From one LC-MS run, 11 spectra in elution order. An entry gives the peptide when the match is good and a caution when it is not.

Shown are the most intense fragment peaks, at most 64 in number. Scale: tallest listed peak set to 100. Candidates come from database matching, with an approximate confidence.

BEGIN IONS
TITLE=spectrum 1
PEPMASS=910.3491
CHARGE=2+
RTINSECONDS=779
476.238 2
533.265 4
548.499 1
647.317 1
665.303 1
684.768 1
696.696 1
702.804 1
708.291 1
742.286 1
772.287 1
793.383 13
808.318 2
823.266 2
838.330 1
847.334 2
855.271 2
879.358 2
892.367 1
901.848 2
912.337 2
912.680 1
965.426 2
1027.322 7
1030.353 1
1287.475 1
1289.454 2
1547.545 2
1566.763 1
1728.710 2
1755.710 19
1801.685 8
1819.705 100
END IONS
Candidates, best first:
* M[Oxidation]GGGGAM[Dioxidation]NMGDPYGSGGQK (confidence 15%)
* M[Oxidation]GGGGAMNM[Dioxidation]GDPYGSGGQK (confidence 15%)
* MGGGGAM[Dioxidation]NM[Oxidation]GDPYGSGGQK (confidence 5%)
* other (confidence 65%)
Positional isomers that this scan does not fully resolve.
Peak assignments (top candidate): 476.24 is y5, 533.27 is y6, 742.29 is y15-H2O^2, 793.38 is y8, 808.32 is y17^2, 855.27 is b9, 901.85 is precursor-NH3^2, 965.43 is y10, 1027.32 is b11

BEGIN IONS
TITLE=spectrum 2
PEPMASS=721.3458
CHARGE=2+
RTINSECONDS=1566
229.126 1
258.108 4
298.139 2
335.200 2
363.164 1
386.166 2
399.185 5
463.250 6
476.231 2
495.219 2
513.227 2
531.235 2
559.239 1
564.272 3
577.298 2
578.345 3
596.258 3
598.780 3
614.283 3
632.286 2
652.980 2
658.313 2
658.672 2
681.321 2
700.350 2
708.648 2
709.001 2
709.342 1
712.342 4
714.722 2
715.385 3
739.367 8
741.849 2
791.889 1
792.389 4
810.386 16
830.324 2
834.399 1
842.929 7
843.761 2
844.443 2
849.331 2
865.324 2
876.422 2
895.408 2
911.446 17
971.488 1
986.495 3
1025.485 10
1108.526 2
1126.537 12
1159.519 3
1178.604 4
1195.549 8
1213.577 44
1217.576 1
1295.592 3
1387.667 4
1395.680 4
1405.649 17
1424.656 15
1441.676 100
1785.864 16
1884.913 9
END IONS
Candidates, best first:
* EVSTNTAM[Dioxidation]IQTSK (confidence 90%)
Modified residues: dioxidation on M8 | Taxon: Homo sapiens
Peak assignments: 298.14 is b3-H2O, 399.19 is b4-H2O, 463.25 is y4, 513.23 is b5-H2O, 531.24 is b5, 598.78 is y11-NH3^2, 614.28 is b6-H2O, 632.29 is b6, 712.34 is precursor-H2O^2, 739.37 is y6, 792.39 is y7-H2O, 849.33 is b8-NH3, 911.45 is y8, 1025.49 is y9, 1108.53 is y10-H2O, 1126.54 is y10, 1195.55 is y11-H2O, 1213.58 is y11, 1295.59 is b12, 1441.68 is precursor

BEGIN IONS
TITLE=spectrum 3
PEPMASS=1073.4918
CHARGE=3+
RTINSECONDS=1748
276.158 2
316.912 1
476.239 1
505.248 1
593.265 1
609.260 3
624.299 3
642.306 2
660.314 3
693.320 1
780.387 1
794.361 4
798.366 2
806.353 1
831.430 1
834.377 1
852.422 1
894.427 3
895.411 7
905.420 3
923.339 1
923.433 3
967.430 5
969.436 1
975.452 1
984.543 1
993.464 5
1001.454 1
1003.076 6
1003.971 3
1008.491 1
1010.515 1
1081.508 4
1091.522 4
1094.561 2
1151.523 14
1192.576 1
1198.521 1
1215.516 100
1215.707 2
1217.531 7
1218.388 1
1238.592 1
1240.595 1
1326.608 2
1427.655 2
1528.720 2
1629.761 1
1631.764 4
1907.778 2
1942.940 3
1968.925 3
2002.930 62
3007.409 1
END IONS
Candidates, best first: unidentified

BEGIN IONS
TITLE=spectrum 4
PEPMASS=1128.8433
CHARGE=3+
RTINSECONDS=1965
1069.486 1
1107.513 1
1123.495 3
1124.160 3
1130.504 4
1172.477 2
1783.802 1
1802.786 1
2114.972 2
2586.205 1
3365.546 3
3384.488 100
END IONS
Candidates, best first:
* AHQTGETVTGSGTQTQAGATQTVEQDSSHQT[Formyl]GR (confidence 10%)
* AHQTGETVTGSGTQTQAGATQTVEQDS[Formyl]SHQTGR (confidence 10%)
* AHQTGETVTGSGTQTQAGATQTVEQDSS[Formyl]HQTGR (confidence 10%)
* other (confidence 70%)
Positional isomers that this scan does not fully resolve.
Peak assignments (top candidate): 1069.49 is b11, 1172.48 is y10, 1783.80 is b19

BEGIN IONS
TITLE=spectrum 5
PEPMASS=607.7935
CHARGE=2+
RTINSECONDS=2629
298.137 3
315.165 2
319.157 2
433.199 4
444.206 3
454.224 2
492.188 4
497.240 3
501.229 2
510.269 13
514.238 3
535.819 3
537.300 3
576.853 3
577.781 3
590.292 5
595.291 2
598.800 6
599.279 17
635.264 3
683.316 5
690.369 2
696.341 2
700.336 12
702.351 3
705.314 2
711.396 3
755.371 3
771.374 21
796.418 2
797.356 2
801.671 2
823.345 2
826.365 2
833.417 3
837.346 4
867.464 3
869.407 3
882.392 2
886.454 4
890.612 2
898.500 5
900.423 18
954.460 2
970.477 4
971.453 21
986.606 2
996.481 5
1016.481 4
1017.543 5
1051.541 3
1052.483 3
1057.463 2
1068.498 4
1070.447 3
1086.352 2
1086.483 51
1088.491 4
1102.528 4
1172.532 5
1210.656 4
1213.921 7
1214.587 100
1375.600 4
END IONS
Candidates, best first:
* KDAEAW[Trp->Kynurenin]FTSR (confidence 90%)
Modified residues: oxidation to kynurenine on W6 | Taxon: Homo sapiens
Peak assignments: 298.14 is b3-NH3, 315.17 is b3, 444.21 is b4, 497.24 is b5-H2O, 510.27 is y4, 599.28 is precursor-NH3^2, 683.32 is y5-NH3, 700.34 is y5, 705.31 is b6, 771.37 is y6, 900.42 is y7, 971.45 is y8, 1086.48 is y9

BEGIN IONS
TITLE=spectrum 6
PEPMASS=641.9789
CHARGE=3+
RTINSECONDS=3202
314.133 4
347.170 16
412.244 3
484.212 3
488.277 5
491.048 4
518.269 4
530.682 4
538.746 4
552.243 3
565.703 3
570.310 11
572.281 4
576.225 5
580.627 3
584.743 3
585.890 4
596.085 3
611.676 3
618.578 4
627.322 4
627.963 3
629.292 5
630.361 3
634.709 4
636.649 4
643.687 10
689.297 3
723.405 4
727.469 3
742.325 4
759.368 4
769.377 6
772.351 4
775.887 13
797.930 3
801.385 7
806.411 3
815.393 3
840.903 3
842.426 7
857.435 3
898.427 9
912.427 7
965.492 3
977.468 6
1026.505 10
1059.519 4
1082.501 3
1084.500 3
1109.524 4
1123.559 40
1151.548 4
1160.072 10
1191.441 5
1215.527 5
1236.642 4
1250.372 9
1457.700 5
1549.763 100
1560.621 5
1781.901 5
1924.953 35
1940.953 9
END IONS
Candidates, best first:
* GAT[Dehydrated]YPSEIPKEDSTTFAK (confidence 35%)
* other (confidence 65%)
Peak assignments: 314.13 is int PSE, 769.38 is y7, 801.39 is b8, 898.43 is b9, 1026.51 is b10, 1123.56 is y10, 1236.64 is y11, 1549.76 is y14

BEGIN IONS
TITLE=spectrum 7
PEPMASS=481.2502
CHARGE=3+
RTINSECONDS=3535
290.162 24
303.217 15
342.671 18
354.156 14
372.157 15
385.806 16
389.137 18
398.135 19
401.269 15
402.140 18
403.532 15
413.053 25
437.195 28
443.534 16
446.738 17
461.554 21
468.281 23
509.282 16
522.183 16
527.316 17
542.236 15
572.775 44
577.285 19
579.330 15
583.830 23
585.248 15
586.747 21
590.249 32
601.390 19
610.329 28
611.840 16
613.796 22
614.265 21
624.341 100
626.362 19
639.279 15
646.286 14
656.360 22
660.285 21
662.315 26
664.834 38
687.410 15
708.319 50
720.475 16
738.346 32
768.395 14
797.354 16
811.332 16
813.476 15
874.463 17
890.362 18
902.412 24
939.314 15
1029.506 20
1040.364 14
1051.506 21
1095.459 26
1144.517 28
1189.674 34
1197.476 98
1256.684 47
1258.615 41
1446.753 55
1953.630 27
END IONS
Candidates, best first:
* LALDM[Dioxidation]EISAYRK (confidence 40%)
* other (confidence 60%)
Peak assignments: 303.22 is y2, 572.78 is y9^2, 624.34 is y5, 664.83 is y11^2, 1029.51 is y8, 1144.52 is y9

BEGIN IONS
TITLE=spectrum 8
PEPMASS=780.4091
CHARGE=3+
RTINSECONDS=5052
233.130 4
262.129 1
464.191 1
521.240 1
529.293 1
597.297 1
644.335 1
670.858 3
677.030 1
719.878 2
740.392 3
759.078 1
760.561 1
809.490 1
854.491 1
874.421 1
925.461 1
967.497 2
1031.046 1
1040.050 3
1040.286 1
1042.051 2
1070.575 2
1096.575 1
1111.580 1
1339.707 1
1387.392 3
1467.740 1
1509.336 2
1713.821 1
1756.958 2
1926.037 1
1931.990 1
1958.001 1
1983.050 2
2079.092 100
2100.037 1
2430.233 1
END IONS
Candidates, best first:
* M[Oxidation]IPGGLSEAKPATPEIQEIVDK (confidence 35%)
* other (confidence 65%)
Peak assignments: 233.13 is a2, 759.08 is precursor-CH4SO^3, 1040.05 is y20^2, 1070.58 is y9, 1339.71 is y12, 2079.09 is y20

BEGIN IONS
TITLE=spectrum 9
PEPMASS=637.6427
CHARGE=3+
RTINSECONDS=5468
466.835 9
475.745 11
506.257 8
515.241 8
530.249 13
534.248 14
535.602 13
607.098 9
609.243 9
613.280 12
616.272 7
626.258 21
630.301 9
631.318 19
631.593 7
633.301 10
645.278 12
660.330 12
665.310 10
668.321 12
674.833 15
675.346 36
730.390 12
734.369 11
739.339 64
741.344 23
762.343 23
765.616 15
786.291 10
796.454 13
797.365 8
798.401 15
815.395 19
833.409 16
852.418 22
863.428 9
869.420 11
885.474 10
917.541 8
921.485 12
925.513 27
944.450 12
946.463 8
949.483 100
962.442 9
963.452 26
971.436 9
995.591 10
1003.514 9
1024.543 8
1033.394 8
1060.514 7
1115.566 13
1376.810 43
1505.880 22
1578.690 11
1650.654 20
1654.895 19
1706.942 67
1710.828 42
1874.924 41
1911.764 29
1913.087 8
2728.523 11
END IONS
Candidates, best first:
* EAVEKEFEPLLNW[Dioxidation]M[Oxidation]K (confidence 40%)
* other (confidence 60%)
Peak assignments: 530.25 is b9^2, 626.26 is y4, 668.32 is b6-H2O, 675.35 is y5-CH4SO, 739.34 is y5, 815.40 is b7-H2O, 833.41 is b7, 852.42 is y6, 885.47 is y7-CH4SO, 949.48 is y7, 962.44 is b8, 1060.51 is y8-H2O, 1710.83 is y13

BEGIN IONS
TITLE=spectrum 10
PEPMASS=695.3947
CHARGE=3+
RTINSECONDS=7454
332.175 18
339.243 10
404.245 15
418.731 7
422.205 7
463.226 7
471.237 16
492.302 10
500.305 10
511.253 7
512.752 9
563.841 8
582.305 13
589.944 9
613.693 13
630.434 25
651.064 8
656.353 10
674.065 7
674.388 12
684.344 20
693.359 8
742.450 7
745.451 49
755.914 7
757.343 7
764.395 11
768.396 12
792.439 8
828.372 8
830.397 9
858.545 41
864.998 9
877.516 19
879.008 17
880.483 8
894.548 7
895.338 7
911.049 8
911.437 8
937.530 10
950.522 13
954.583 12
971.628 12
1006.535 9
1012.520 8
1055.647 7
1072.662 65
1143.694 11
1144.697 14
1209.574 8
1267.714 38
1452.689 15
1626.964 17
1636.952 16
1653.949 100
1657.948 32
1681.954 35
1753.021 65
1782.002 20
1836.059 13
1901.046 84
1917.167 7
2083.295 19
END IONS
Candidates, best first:
* AIM[Oxidation]VKGVD[Dehydrated]EATIIDILTKR (confidence 50%)
* AIM[Oxidation]VKGVDE[Dehydrated]ATIIDILTKR (confidence 35%)
* other (confidence 15%)
Positional isomers that this scan does not fully resolve.
Taxon: Homo sapiens
Peak assignments (top candidate): 471.24 is b9^2, 563.84 is y10-NH3^2, 630.43 is y5, 674.07 is precursor-CH4SO^3, 745.45 is y6, 858.55 is y7, 950.52 is y17^2, 954.58 is y8-NH3, 971.63 is y8, 1012.52 is b10, 1055.65 is y9-NH3, 1072.66 is y9, 1143.69 is y10, 1144.70 is y10 iso1, 1636.95 is y15-NH3, 1653.95 is y15, 1753.02 is y16, 1782.00 is b17, 1836.06 is y17-CH4SO

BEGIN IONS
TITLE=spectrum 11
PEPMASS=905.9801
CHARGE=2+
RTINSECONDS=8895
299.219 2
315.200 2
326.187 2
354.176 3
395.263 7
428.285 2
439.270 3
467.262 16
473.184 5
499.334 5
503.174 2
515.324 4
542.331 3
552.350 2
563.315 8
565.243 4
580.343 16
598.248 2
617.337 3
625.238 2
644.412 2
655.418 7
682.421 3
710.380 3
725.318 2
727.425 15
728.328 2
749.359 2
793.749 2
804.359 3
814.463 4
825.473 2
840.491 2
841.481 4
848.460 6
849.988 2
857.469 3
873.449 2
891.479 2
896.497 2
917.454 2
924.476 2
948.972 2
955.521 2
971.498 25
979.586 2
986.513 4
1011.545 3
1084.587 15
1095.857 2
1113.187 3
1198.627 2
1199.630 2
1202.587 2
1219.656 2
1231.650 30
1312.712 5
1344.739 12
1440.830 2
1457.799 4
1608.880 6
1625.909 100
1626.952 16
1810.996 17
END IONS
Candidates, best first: no confident match

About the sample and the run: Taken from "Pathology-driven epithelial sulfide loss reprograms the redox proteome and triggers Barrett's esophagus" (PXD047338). The sample was obtained from Homo sapiens. Biopsies lysed in HEN buffer with NBF-Cl; persulfidated proteins enriched (dimedone-based switch) or total proteome after methanol/chloroform precipitation; trypsin digestion, HLB desalting; nanoLC C18 gradient, timsTOF Pro 2 PASEF DDA; PEAKS Online. Recorded for this sample: material: esophageal biopsy. Proteolytic enzyme: trypsin. Instrument = timsTOF Pro 2.